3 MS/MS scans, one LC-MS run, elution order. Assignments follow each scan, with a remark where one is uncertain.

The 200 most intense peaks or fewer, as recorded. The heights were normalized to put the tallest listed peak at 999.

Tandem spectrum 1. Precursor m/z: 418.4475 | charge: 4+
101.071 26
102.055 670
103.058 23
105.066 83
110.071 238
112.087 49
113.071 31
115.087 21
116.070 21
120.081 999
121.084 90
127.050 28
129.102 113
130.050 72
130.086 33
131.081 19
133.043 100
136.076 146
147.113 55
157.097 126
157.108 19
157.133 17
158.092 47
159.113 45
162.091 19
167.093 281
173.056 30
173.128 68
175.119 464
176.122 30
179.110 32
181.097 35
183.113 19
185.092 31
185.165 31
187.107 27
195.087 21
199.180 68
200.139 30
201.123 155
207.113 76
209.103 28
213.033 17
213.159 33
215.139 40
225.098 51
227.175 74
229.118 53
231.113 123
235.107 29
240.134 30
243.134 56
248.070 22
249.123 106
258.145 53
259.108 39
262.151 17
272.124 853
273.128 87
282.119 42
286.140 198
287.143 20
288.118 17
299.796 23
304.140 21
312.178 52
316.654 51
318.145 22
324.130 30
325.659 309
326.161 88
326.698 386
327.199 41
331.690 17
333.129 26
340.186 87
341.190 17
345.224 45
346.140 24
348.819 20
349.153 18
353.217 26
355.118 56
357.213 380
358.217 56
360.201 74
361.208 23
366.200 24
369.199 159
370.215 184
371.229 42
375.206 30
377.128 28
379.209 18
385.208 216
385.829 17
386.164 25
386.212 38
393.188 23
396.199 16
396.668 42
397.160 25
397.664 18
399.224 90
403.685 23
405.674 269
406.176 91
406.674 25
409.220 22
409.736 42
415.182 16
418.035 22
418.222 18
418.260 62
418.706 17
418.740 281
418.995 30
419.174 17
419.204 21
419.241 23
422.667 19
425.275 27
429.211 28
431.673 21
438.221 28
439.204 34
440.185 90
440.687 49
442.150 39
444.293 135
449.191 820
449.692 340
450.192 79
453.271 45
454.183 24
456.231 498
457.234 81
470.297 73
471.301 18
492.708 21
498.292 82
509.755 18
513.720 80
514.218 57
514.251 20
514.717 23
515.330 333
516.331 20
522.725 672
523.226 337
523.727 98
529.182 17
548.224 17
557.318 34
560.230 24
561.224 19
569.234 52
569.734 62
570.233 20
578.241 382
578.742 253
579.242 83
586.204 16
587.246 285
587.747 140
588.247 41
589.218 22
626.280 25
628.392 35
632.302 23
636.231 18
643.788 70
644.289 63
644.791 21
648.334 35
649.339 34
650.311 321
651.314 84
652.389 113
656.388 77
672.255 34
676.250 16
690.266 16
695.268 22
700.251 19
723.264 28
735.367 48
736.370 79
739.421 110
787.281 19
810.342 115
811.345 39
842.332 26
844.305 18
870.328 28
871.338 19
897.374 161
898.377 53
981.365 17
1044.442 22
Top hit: VGDLLEFSC(cam)H(cam)SGHR (90%)
Interpreted peaks:
mz,ion
175.119,y1+
312.178,y2+
369.199,y3+
456.231,y4+
650.311,y5+
325.659,y5++
810.342,y6+
405.674,y6++
897.374,y7+
449.191,y7++
299.796,y7+++
1044.442,y8+
522.725,y8++
348.819,y8+++
587.246,y9++
643.788,y10++
157.097,b2+
272.124,b3+
385.208,b4+
498.292,b5+
157.108,y1-H2O+
158.092,y1-NH3+
438.221,y4-H2O+
439.204,y4-NH3+
632.302,y5-H2O+
316.654,y5-H2O++
396.668,y6-H2O++
397.160,y6-NH3++
440.185,y7-H2O++
513.720,y8-H2O++
578.241,y9-H2O++
129.102,a2+
357.213,a4+
470.297,a5+
167.093,int. GH-CO
173.056,int. GD
195.087,int. GH
199.180,int. LL-CO
201.123,int. DL-CO
207.113,int. FS-CO
215.139,int. LE-CO
227.175,int. LL
229.118,int. DL
235.107,int. FS
243.134,int. LE
248.070,int. SC(cam)
282.119,int. H(cam)S
286.140,int. GDL
355.118,int. C(cam)H(cam)
399.224,int. GDLL
442.150,int. SC(cam)H(cam)
529.182,int. SC(cam)H(cam)S
589.218,int. FSC(cam)H(cam)
102.055,imm E
110.071,imm H
112.087,imm R-NH3
120.081,imm F
133.043,imm C(cam)
103.058,imm E M+1
121.084,imm F M+1
176.122,y1+ M+1
273.128,b3+ M+1
287.143,int. GDL M+1
326.161,y5++ M+1
349.153,y8+++ M+1
358.217,a4+ M+1
386.212,b4+ M+1
397.664,y6-NH3++ M+1
406.176,y6++ M+1
406.674,y6++ M+2
440.687,y7-H2O++ M+1
449.692,y7++ M+1
450.192,y7++ M+2
457.234,y4+ M+1
471.301,a5+ M+1
514.218,y8-H2O++ M+1
514.717,y8-H2O++ M+2
523.226,y8++ M+1
523.727,y8++ M+2
578.742,y9-H2O++ M+1
579.242,y9-H2O++ M+2
587.747,y9++ M+1
588.247,y9++ M+2
644.289,y10++ M+1
644.791,y10++ M+2
651.314,y5+ M+1
811.345,y6+ M+1
898.377,y7+ M+1

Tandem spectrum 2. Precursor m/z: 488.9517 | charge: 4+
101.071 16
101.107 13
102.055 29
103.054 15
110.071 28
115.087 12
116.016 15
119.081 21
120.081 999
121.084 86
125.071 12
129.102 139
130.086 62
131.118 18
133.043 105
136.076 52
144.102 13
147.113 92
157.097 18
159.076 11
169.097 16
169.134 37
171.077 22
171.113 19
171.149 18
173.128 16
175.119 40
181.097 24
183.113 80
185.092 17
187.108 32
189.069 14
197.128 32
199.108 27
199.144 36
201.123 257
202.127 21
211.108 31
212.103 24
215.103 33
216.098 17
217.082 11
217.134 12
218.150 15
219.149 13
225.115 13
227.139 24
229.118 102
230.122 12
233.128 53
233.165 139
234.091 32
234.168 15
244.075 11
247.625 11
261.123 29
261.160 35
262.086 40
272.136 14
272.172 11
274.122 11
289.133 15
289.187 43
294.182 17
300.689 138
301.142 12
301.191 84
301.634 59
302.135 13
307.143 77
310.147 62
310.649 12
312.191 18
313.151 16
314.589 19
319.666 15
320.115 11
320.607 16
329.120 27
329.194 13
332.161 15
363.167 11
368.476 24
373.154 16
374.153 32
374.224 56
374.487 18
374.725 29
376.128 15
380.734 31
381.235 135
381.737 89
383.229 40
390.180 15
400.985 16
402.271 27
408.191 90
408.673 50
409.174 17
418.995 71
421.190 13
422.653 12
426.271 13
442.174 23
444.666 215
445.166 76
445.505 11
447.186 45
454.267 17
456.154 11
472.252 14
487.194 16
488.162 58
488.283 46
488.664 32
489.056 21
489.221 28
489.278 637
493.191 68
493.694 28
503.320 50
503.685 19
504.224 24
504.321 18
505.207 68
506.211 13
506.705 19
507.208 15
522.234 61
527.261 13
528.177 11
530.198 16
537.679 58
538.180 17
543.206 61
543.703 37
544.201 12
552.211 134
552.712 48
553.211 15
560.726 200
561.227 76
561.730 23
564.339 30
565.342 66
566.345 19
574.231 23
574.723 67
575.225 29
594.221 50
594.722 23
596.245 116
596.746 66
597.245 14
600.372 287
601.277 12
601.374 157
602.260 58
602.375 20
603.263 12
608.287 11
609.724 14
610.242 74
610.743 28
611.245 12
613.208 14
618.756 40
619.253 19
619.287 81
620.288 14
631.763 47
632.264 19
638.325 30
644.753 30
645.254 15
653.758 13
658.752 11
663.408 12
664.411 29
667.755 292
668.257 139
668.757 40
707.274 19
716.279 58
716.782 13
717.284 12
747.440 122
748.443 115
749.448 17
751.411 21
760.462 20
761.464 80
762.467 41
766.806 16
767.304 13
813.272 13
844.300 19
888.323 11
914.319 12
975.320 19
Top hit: no peptide assigned

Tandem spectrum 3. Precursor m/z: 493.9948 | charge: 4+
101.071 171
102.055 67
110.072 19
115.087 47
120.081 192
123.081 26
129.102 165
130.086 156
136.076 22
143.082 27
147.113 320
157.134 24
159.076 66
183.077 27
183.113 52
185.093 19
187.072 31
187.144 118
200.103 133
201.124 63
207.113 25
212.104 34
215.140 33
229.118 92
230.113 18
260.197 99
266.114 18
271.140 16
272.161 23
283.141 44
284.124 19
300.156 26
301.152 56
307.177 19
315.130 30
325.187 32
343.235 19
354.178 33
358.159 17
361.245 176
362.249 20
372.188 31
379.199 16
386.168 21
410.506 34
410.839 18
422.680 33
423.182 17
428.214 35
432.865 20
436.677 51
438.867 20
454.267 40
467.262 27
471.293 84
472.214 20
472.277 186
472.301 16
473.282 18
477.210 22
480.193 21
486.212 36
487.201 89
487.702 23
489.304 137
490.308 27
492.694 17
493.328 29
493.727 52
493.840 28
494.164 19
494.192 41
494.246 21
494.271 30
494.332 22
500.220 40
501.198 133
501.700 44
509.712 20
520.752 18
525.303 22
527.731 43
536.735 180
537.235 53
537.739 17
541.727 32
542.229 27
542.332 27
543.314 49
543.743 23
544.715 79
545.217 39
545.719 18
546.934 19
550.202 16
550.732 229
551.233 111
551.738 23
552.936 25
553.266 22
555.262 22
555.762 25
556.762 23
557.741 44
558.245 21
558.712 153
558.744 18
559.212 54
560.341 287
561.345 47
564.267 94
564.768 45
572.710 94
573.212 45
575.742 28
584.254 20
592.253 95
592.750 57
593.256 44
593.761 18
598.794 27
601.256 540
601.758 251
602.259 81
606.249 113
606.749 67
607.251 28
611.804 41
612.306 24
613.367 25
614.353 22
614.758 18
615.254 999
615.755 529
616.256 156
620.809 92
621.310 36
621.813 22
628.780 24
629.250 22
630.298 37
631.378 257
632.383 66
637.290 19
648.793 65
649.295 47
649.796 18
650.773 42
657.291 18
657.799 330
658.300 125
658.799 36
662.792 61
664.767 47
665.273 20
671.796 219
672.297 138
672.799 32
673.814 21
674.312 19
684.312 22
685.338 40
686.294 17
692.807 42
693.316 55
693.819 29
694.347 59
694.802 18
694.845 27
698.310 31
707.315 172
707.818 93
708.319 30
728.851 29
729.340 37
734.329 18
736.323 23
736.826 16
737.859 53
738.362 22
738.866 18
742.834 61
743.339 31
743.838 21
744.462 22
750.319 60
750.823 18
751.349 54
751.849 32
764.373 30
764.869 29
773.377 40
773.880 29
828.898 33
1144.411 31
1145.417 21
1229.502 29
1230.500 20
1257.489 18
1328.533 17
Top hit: LDAQASFLSEELAAQTIK with a calcium ion in place of two protons (+37.947 Da) (unlocalised) (90%)
Interpreted peaks:
mz,ion
147.113,y1+
260.197,y2+
361.245,y3+
489.304,y4+
560.341,y5+
631.378,y6+
744.462,y7+
520.752,y9++
564.267,y10++
620.809,y11++
694.347,y12++
737.859,y13++
773.377,y14++
229.118,b2+
300.156,b3+
428.214,b4+
1229.502,b11+
129.102,y1-H2O+
130.086,y1-NH3+
343.235,y3-H2O+
471.293,y4-H2O+
472.277,y4-NH3+
542.332,y5-H2O+
543.314,y5-NH3+
613.367,y6-H2O+
614.353,y6-NH3+
555.262,y10-H2O++
611.804,y11-H2O++
685.338,y12-H2O++
728.851,y13-H2O++
729.340,y13-NH3++
764.373,y14-H2O++
828.898,y15-NH3++
201.124,a2+
272.161,a3+
271.140,int. AQA
283.141,int. AQT-H2O
301.152,int. AQT
315.130,int. DAQ
372.188,int. AAQT
386.168,int. DAQA
101.071,imm Q
102.055,imm E
120.081,imm F
362.249,y3+ M+1
472.301,y4-H2O+ M+1
473.282,y4-NH3+ M+1
490.308,y4+ M+1
555.762,y10-H2O++ M+1
561.345,y5+ M+1
564.768,y10++ M+1
612.306,y11-H2O++ M+1
621.310,y11++ M+1
621.813,y11++ M+2
632.383,y6+ M+1
694.845,y12++ M+1
738.362,y13++ M+1
738.866,y13++ M+2
764.869,y14-H2O++ M+1
773.880,y14++ M+1
1230.500,b11+ M+1

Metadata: Organism of origin: Mus musculus. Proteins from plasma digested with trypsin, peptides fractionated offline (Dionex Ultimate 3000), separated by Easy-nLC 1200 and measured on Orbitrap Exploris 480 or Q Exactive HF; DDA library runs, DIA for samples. Sample conditions: material: blood plasma. Digestion was done with trypsin. Peptides were fragmented with HCD.